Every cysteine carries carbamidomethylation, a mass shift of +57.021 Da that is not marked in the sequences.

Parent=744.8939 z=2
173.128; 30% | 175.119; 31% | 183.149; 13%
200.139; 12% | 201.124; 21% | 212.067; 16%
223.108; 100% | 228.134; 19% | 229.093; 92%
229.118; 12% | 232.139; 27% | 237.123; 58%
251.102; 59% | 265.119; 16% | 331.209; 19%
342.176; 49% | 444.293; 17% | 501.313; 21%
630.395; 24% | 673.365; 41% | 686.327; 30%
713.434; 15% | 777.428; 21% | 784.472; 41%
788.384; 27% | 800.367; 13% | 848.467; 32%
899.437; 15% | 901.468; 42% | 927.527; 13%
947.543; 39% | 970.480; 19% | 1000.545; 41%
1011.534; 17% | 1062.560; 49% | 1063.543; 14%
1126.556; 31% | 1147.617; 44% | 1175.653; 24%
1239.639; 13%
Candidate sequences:
#1 NNLFVIDGDLVNR, probability 0.99
Calculated mass: 1487.7732 Da; Mass error: +0.0 ppm; Cleavages seen: 8 of 12; From protein: Vitamin B12 transporter subunit: periplasmic-binding component of ABC superfamily Cobalamin-binding protein (BtuF) (btuF, Q1LJM1); Protein positions: 263-275; Taxon: Cupriavidus metallidurans; Observed mass: 1487.773 Da; Residues whose order the peaks leave open: G8-D9, L10-N12
Peak annotations:
* 229.093 = b2
* 342.176 = b3
* 1147.617 = y10
* 901.468 = y8
* 673.365 = y6
* 1000.545 = y9
* 175.119 = y1
* 788.384 = y7
* 501.313 = y4
* 970.480 = b9-H2O
* 212.067 = b2-NH3
Probable second peptide in the scan: SYLDYAM[Oxidation]SVIVGR [z=2] - y2 232.139, b2 251.102, y3 331.209, y4 444.293, y6 630.395, y7 777.428, y8 848.467, y10 1126.556, y11 1239.639

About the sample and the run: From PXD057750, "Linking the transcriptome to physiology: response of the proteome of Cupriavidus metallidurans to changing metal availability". The sample analysed here came from Cupriavidus metallidurans CH34. Conditions of this sample: medium: Tris-buffered mineral salt medium with sodium gluconate. Digestion: trypsin. The mass spectrometer used was Orbitrap Exploris 480, with HCD as the fragmentation method.